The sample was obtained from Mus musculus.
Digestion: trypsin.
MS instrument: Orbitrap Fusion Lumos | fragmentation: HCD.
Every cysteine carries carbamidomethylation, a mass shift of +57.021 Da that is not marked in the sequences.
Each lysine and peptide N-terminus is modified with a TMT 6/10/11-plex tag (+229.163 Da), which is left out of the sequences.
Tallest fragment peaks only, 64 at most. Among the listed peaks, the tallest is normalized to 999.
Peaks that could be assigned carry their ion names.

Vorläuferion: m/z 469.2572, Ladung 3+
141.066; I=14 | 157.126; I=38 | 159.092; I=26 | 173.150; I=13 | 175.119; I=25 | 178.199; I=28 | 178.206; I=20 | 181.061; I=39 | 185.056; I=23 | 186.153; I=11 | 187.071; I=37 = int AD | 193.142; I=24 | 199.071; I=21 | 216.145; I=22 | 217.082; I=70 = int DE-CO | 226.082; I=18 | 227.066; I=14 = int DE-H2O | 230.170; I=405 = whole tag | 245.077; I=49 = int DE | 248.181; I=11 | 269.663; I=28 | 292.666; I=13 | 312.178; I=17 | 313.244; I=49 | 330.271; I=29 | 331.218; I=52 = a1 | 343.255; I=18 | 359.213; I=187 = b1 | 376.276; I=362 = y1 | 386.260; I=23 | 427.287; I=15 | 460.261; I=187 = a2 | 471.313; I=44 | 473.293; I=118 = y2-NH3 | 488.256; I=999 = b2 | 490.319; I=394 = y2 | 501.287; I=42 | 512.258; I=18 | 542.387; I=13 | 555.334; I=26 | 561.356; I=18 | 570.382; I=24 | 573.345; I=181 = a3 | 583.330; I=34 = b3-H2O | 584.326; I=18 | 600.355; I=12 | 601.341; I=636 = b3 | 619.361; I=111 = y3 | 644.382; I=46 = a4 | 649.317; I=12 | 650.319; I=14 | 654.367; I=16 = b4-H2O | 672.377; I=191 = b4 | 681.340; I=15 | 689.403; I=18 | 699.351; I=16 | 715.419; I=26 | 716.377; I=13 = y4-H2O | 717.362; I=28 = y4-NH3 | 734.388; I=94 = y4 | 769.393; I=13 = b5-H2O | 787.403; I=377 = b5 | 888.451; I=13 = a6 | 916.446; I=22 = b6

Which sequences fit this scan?
1. EELADENK 99%

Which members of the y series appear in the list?
y1, y2, y3 and y4.

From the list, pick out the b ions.
b1, b2, b3, b4, b5 and b6.